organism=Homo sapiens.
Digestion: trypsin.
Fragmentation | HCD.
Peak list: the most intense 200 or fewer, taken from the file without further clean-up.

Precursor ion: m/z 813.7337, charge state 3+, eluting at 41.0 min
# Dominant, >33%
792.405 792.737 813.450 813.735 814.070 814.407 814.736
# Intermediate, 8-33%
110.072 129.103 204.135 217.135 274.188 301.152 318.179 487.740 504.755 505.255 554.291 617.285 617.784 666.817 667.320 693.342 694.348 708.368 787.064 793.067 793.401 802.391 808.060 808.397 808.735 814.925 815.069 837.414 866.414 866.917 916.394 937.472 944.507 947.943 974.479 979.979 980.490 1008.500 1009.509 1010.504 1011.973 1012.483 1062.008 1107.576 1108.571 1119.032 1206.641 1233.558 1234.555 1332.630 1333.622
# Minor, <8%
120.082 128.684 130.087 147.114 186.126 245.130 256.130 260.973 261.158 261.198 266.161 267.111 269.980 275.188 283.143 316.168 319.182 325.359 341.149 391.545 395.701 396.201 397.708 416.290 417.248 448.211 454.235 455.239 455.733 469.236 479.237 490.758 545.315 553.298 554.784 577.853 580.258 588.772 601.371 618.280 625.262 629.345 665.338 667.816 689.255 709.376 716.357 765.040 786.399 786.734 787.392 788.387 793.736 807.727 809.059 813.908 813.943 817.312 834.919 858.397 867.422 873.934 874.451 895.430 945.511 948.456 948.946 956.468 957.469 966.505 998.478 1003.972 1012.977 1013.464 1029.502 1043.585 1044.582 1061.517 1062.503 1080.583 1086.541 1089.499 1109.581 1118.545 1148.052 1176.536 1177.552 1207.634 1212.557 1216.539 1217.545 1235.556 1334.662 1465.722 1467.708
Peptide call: FREM[+15.9949]IPFAVVGSDHEYQVNGK
Posterior probability: 99%
Other contenders: none close
Modified residues: oxidation on M4; Chemical formula: C109H163N29O33S; Calculated monoisotopic mass: 2438.1689 Da; Error: +4.3 ppm; Backbone bonds with an ion: 17 of 20; Observed mass: 2438.179 Da; Order not fixed by the main ion series: F1-M4
Fragment assignments: 147.11 (y1 +K) | 204.14 (y2 +G) | 318.18 (y3 +N) | 417.25 (y4 +V) | 545.32 (y5 +Q) | 708.37 (y6 +Y) | 837.41 (y7 +E) | 974.48 (y8 +H) | 487.74 (y8^2+) | 1089.50 (y9 +D) | 1176.54 (y10 +S) | 588.77 (y10^2+) | 1233.56 (y11 +G) | 617.29 (y11^2+) | 1332.63 (y12 +V) | 666.82 (y12^2+) | 716.36 (y13^2+ +V) | 873.93 (y16^2+ +PFA) | 580.26 (b4) | 693.34 (b5 +I) | 395.70 (b6^2+ +P) | 937.47 (b7 +F) | 469.24 (b7^2+) | 1008.50 (b8 +A) | 504.76 (b8^2+) | 1107.58 (b9 +V) | 554.29 (b9^2+) | 1206.64 (b10 +V) | 1465.72 (b13 +GSD) | 866.41 (b15^2+ +HE) | 947.94 (b16^2+ +Y) | 1011.97 (b17^2+ +Q) | 1061.52 (b18^2+ +V) | 1118.55 (b19^2+ +N) | 129.10 (y1-H2O) | 130.09 (y1-NH3) | 186.13 (y2-H2O) | 301.15 (y3-NH3) | 956.47 (y8-H2O) | 1216.54 (y11-NH3) | 629.35 (b5-CH4SO) | 944.51 (b8-CH4SO) | 792.41 (prec-CH4SO^3+) | 807.73 (prec-H2O^3+) | 808.06 (prec-NH3^3+) | 813.74 (prec^3+) | 217.14 (PF-CO internal) | 245.13 (PF internal) | 267.11 (HE internal) | 316.17 (PFA internal) | 505.26 (M[+15.9949]IPF internal) | 110.07 (immonium H) | 120.08 (immonium F) | 319.18 (y3 iso1) | 396.20 (b6^2+ iso1) | 617.78 (y11^2+ iso1) | 618.28 (y11^2+ iso2) | 667.32 (y12^2+ iso1) | 667.82 (y12^2+ iso2) | 694.35 (b5 iso1) | 709.38 (y6 iso1) | 792.74 (prec-CH4SO^3+ iso1) | 793.07 (prec-CH4SO^3+ iso2) | 793.40 (prec-CH4SO^3+ iso3) | 808.40 (prec-NH3^3+ iso1) | 808.74 (prec-NH3^3+ iso2) | 814.07 (prec^3+ iso1) | 814.41 (prec^3+ iso2) | 814.74 (prec^3+ iso3) | 866.92 (b15^2+ iso1) | 867.42 (b15^2+ iso2) | 945.51 (b8-CH4SO iso1) | 957.47 (y8-H2O iso1) | 1009.51 (b8 iso1) | 1010.50 (b8 iso2) | 1012.48 (b17^2+ iso1) | 1012.98 (b17^2+ iso2) | 1108.57 (b9 iso1) | 1109.58 (b9 iso2) | 1207.63 (b10 iso1) | 1217.55 (y11-NH3 iso1) | 1234.56 (y11 iso1) | 1235.56 (y11 iso2) | 1333.62 (y12 iso1)